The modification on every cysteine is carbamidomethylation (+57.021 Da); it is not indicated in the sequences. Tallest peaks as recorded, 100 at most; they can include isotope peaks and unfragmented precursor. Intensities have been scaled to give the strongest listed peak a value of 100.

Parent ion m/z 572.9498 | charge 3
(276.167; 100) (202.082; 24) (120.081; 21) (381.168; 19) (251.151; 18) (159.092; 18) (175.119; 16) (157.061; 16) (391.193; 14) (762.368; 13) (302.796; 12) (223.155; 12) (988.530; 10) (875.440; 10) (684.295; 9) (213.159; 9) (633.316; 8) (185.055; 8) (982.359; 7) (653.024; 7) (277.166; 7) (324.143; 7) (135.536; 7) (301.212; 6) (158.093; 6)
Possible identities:
1. SNFGWHLIELEDTR	confident
Precursor mass error: +0.5 ppm
Matched intensity: 79%
Backbone bonds with an ion: 8 of 13
Fragment matches: y1 at 175.119; y2 at 276.167; y3 at 391.193; y5 at 633.316; y6 at 762.368; y7 at 875.440; y8 at 988.530; b2 at 202.082; y1-NH3 at 158.093; b2-NH3 at 185.055; internal HL-CO at 223.155; internal HL at 251.151; internal WH at 324.143; internal GWH at 381.168; immonium F at 120.081; immonium W at 159.092

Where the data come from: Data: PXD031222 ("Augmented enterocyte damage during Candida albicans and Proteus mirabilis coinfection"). Species in the dataset: Candida albicans and Proteus mirabilis HI4320. Digestion of the proteins employed trypsin. The data come from Q Exactive HF.